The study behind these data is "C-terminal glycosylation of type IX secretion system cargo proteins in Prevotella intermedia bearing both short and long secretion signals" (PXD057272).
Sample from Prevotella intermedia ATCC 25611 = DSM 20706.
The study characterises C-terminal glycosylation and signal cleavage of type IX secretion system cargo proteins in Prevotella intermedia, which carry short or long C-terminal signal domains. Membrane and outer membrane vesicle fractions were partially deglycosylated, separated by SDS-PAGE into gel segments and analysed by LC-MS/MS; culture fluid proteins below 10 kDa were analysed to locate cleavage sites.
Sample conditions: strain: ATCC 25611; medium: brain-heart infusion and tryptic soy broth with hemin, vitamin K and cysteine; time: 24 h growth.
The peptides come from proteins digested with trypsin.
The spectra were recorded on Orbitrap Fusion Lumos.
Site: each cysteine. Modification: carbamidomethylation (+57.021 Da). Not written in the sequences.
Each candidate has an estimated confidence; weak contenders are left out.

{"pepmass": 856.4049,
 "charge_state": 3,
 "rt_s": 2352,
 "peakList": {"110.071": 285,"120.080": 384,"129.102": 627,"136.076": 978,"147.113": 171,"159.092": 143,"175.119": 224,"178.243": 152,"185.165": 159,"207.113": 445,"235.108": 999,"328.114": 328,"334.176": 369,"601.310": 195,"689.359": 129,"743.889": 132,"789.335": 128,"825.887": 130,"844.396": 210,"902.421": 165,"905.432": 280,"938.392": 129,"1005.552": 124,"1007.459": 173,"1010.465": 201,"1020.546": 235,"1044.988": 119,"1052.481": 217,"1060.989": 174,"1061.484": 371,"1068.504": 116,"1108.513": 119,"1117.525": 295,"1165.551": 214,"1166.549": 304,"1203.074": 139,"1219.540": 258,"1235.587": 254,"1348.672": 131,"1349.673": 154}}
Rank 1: YAVITSVDRDDLPDYGADHW[Dioxidation]VK - 85%; else something unlisted - 15%
Modifications: dioxidation on W20
Elemental formula: C114H167N29O39
Theoretical neutral mass: 2566.1976 Da
Bond coverage: 12 of 21
Neutral mass: 2566.193 Da
Residues the ladder does not order: Y1-A2, S6-R9, P13-D14, G16-D18, W20-V21
Peaks accounted for: imm(H) (110.071), y1-H2O (129.102), imm(Y) (136.076), y1 (147.113), imm(W) (159.092), a2 (207.113), b2 (235.108), b3 (334.176), y4 (601.310), y7 (844.396), b9 (1005.552), y8 (1007.459), y17^2 (1010.465), b19^2 (1052.481), y18^2 (1060.989), y18^2 iso1 (1061.484), y19-H2O^2 (1108.513), y19^2 (1117.525), y10 (1219.540), b11 (1235.587), b12 (1348.672), b12 iso1 (1349.673)